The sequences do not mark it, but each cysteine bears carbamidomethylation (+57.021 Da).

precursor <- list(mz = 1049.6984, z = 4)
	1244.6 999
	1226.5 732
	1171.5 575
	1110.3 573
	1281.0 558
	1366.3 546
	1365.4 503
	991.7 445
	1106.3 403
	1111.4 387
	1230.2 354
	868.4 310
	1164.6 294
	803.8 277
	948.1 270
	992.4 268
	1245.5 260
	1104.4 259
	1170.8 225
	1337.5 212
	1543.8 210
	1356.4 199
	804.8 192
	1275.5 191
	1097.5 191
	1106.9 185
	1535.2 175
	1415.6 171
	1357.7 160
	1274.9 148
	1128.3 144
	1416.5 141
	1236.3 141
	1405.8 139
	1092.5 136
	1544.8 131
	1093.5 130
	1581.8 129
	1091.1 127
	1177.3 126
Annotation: 868.4 b8, 948.1 y16++, 991.7 y17++, 1092.5 b11-H2O, 1097.5 y19-H2O++, 1106.3 y19++, 1110.3 y30+++ or b11, 1164.6 y31+++, 1170.8 y20++, 1226.5 y33+++, 1244.6 y21++, 1281.0 y34+++, 1337.5 y36+++ or y23++, 1365.4 y24++, 1415.6 y25++, 1543.8 y27++, 1581.8 b29++
Proposed sequence: SVAVYGQYGGQPCVGNAFETQ[Deamidated]SCEPTRGCPTEEGCGER
How sure: 0.20
Next best: SVAVYGQYGGQPCVGNAFETQSCEPTRGCPTEEGCGER as its M+1 isotope (confidence 0.05); none of these (confidence 0.75)
Neutral mass: 4194.764 Da

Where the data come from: Source species: Homo sapiens. Proteins were digested with trypsin. The spectra come from LTQ Orbitrap Elite, and fragmentation was by CID. Fragment tolerance: 0.5 m/z.